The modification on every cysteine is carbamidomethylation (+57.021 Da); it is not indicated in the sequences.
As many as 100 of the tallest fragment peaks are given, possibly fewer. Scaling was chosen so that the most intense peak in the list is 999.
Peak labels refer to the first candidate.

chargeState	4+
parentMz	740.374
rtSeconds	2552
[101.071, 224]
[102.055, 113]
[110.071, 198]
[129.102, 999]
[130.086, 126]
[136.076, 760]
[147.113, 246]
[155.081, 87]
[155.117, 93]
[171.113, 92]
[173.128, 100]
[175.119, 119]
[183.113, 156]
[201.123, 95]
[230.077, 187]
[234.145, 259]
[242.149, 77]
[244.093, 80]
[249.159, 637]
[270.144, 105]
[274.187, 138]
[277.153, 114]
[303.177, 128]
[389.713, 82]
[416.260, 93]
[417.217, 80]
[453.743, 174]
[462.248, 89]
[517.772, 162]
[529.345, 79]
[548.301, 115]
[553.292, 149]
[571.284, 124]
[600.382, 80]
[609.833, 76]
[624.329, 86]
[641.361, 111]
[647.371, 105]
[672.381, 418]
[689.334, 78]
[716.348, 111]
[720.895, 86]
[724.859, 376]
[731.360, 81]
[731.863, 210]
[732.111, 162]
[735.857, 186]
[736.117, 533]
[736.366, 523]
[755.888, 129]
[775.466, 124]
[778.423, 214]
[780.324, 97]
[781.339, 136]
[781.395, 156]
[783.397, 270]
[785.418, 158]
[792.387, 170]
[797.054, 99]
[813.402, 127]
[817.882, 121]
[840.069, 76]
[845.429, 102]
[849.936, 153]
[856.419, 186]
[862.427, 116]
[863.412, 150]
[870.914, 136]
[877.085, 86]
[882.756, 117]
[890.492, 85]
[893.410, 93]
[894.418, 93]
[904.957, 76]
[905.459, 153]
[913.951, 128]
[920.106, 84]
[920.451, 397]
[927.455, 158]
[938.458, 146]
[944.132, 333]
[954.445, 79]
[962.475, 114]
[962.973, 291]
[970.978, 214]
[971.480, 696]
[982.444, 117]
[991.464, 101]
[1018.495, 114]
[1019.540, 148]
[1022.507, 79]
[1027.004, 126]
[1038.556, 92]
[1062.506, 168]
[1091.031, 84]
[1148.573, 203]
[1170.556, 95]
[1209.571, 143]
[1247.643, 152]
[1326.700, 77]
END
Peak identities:
101.071: immonium Q
102.055: immonium E
110.071: immonium H
129.102: y1-H2O
130.086: y1-NH3
147.113: y1
183.113: b2-NH3
234.145: y2
277.153: b5-NH3²⁺
389.713: b7²⁺
453.743: b8²⁺
517.772: b9²⁺
548.301: y5
553.292: b10²⁺
571.284: b15³⁺
609.833: b11²⁺
624.329: y11²⁺
641.361: b6
647.371: y6
735.857: b13²⁺
736.117: precursor-NH3⁴⁺
736.366: precursor-NH3⁴⁺ M+1
775.466: y7
778.423: b7
792.387: b14²⁺
797.054: y21³⁺
813.402: y14²⁺
840.069: y22³⁺
856.419: b15²⁺
870.914: y15²⁺
882.756: y23³⁺
890.492: y8
920.451: y24³⁺
927.455: y16²⁺
944.132: y25³⁺
962.973: y17²⁺
1018.495: y18-NH3²⁺
1019.540: y9
1027.004: y18²⁺
1091.031: y19²⁺
1148.573: y10
1247.643: y11
Call: KALQEAHQQALDDLQVEEDKVNSLSK and a sodium ion in place of a proton (+21.982 Da), position not fixed by the fragments
Match probability: 90%
Species: Homo sapiens
Measured neutral mass: 2957.467 Da

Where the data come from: The material is from Homo sapiens. Sample conditions: material: right atrium biopsy; clinical group: mitral valve regurgitation; fraction: 3. Cleavage enzyme: trypsin. Measured on Q Exactive (HCD).